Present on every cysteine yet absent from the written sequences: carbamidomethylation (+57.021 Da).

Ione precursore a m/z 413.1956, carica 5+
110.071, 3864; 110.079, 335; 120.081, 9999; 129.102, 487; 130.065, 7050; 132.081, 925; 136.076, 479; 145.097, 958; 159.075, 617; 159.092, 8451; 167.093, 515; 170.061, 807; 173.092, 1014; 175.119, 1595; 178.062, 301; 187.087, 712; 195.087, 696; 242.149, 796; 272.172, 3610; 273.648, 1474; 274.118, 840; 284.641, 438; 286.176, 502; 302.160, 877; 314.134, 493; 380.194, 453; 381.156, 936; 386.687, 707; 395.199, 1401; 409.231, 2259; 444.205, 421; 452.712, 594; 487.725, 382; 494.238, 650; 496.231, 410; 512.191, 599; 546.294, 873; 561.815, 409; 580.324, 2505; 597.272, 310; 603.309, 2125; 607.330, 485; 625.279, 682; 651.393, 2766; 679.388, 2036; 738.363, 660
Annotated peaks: 175.119 -> y1 +R, 272.172 -> y2 +P, 409.231 -> y3 +H, 546.294 -> y4 +H, 273.648 -> y4^2, 603.309 -> y5 +G, 302.160 -> y5^2, 395.199 -> y6^2 +W, 452.712 -> y7^2 +D, 496.231 -> y8^2 +S, 512.191 -> b4, 625.279 -> b5 +L, 738.363 -> b6 +L, 386.687 -> y6-17^2, 444.205 -> y7-17^2, 167.093 -> int GH-28, 195.087 -> int GH, 274.118 -> int WS, 380.194 -> int EHL, 494.238 -> int NEHL, 110.071 -> immonium H, 120.081 -> immonium F, 159.092 -> immonium W
Suggested sequence: MNEHLLFWSDWGHHPR
Reliability: 99%
PTMs: none
Calculated monoisotopic mass: 2060.9428 Da
Explained intensity: 63%
Backbone bonds with an ion: 11 of 15
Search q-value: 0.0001
Protein: Low-density lipoprotein receptor-related protein 2 (LRP2, P98164)
Residues: 1563-1578
Observed mass: 2060.942 Da
Order taken from the database: M1-H4, F7-W8

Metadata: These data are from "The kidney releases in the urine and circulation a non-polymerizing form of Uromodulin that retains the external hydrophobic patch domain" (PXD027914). Origin (species): Homo sapiens. Conditions of this sample: material: urine; method: Orbitrap Exploris 480, FAIMS 3 compensation voltages, 180 min gradient. enzyme=trypsin. Fragmentation: HCD.